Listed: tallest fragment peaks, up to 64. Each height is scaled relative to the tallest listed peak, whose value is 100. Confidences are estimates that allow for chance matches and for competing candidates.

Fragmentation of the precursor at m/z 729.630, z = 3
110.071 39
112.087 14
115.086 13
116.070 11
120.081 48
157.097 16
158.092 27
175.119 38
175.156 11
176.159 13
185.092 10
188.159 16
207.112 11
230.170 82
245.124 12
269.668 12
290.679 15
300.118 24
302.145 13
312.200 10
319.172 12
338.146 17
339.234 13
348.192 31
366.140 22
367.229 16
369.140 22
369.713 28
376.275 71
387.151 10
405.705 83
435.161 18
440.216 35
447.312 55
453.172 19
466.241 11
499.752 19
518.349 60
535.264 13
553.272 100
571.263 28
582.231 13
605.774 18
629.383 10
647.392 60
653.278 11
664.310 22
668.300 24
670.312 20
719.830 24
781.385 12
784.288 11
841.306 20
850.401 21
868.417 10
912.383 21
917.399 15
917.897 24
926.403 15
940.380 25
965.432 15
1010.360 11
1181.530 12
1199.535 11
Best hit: [TMT6plex]-HGRDDS[Phospho]FDS[Phospho]LDSFGSR
Reliability: 0.99
Modified residues: a TMT 6/10/11-plex tag on the N-terminus, phosphorylation on S6 and phosphorylation on S9 | Formula: C82[13C]4H130N25[15N]O37P2 | Matched intensity: 45% | Backbone bonds with an ion: 10 of 15 | Source protein: LIM and calponin homology domains-containing protein 1 (LIMCH1, Q9UPQ0) | Location: 196-211
Interpreted peaks: 110.071 imm(H); 112.087 imm(R-NH3); 120.081 imm(F); 158.092 y1-NH3+; 175.119 y1+; 230.170 cleaved tag; 245.124 y2-NH3+; 290.679 b3++; 302.145 y3-NH3+; 319.172 y3+; 339.234 a1+; 348.192 b4++; 367.229 b1+; 405.705 b5++; 440.216 b6-H3PO4++; 466.241 y4+; 535.264 y5-H2O+; 553.272 y5+; 571.263 b8-H3PO4++; 668.300 y6+; 781.385 y7+; 850.401 y8-H3PO4+; 965.432 y9-H3PO4+

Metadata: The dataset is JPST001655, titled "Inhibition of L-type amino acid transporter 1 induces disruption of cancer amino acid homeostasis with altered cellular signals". Sample from Homo sapiens. The enzyme used for digestion was trypsin. Spectra from Q Exactive.